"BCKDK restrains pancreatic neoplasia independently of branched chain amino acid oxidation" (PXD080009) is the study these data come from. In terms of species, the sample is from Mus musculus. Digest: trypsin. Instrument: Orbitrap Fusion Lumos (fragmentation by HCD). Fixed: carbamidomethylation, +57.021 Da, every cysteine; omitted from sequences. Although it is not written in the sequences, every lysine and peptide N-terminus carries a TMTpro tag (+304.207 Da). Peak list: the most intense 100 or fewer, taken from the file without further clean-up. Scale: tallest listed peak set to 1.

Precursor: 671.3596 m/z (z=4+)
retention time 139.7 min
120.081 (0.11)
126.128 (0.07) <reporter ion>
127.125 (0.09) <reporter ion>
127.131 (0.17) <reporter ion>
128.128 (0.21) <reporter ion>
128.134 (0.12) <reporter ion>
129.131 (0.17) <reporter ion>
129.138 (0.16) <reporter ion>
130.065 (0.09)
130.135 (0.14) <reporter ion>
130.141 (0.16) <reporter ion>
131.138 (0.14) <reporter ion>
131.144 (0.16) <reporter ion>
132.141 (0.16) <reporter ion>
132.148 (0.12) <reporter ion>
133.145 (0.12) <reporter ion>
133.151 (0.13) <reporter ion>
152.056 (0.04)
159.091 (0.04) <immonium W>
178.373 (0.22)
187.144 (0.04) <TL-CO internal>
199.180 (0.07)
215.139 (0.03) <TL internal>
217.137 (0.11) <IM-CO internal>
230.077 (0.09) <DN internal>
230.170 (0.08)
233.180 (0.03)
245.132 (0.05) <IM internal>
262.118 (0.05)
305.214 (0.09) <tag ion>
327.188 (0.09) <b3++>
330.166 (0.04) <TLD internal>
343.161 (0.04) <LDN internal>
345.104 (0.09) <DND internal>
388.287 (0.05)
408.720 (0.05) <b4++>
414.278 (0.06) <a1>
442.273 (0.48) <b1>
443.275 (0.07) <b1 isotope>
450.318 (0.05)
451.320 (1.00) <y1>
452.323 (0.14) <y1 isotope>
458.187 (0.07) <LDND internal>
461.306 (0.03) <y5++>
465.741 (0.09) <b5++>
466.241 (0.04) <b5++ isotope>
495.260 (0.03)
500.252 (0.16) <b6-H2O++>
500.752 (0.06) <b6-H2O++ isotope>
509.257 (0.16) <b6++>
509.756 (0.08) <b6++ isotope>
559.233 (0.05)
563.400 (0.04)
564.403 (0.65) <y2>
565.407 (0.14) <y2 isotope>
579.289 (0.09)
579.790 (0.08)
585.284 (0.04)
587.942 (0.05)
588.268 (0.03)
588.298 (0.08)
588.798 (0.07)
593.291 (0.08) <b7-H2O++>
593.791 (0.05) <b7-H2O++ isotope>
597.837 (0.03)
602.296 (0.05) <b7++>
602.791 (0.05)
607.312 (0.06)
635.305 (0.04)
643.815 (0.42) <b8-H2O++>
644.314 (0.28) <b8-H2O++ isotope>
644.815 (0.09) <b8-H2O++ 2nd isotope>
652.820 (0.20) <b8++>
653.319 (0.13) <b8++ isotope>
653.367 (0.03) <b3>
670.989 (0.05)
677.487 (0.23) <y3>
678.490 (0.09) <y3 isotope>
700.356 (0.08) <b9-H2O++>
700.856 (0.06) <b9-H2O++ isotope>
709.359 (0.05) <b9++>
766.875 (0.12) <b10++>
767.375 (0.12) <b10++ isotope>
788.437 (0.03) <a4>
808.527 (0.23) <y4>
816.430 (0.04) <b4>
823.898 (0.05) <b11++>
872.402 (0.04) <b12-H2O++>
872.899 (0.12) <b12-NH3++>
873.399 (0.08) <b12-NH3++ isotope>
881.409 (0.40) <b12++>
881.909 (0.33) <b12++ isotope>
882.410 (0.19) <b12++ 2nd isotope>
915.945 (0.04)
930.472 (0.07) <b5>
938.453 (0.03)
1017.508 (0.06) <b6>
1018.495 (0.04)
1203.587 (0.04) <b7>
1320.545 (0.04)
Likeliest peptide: HPNYNSWTLDNDIMLIK [99%]
Modifications: only the fixed ones | Formula: C109[13C]14H190N26[15N]4O34S | Theoretical neutral mass: 2681.4133 Da | Precursor mass error: -1.5 ppm | Intensity explained: 85% | Bond coverage: 15 of 16 | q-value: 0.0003 | Organism: Mus musculus | Measured neutral mass: 2681.409 Da